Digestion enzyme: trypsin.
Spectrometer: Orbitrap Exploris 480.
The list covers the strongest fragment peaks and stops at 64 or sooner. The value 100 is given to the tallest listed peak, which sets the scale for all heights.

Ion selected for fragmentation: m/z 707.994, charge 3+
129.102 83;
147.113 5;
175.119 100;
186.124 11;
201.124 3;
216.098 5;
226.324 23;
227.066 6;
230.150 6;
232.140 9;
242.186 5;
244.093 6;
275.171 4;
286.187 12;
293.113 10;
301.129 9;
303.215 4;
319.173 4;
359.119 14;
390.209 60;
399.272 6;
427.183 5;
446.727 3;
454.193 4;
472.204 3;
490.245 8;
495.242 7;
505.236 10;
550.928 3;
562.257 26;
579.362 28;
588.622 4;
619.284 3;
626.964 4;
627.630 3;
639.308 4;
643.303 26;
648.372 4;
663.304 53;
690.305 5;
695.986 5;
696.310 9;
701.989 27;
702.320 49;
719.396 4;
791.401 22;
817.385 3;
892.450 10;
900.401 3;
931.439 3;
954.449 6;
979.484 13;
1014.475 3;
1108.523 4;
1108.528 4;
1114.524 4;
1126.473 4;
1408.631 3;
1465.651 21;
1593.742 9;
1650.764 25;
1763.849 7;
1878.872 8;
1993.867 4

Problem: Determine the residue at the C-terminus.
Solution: Arginine (R)

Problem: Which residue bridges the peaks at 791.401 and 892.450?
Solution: The match is threonine (T): gap 101.049, residue mass 101.048.

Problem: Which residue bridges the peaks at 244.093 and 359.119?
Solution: Here the gap is 115.026, a match for aspartate (D) with its residue mass of 115.027.

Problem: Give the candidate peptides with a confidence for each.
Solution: QDDLGKGGNEESTKTGN[+0.9840]AGSR 99%

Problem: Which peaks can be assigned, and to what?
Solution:
m/z 175.119: y1
m/z 319.173: y3
m/z 390.209: y4
m/z 505.236: y5
m/z 562.257: y6
m/z 663.304: y7
m/z 791.401: y8
m/z 892.450: y9
m/z 446.727: y9²⁺
m/z 979.484: y10
m/z 490.245: y10²⁺
m/z 1108.523: y11
m/z 619.284: y12²⁺
m/z 1408.631: y14
m/z 1465.651: y15
m/z 1593.742: y16
m/z 1650.764: y17
m/z 1763.849: y18
m/z 588.622: y18³⁺
m/z 1878.872: y19
m/z 626.964: y19³⁺
m/z 244.093: b2
m/z 359.119: b3
m/z 472.204: b4
m/z 696.310: y14-NH3²⁺
m/z 227.066: b2-NH3
m/z 454.193: b4-H2O
m/z 639.308: b6-H2O
m/z 1126.473: b11-NH3
m/z 216.098: a2
m/z 701.989: parent-H2O³⁺
m/z 702.320: parent-NH3³⁺
m/z 186.124: internal-GK
m/z 230.150: internal-TK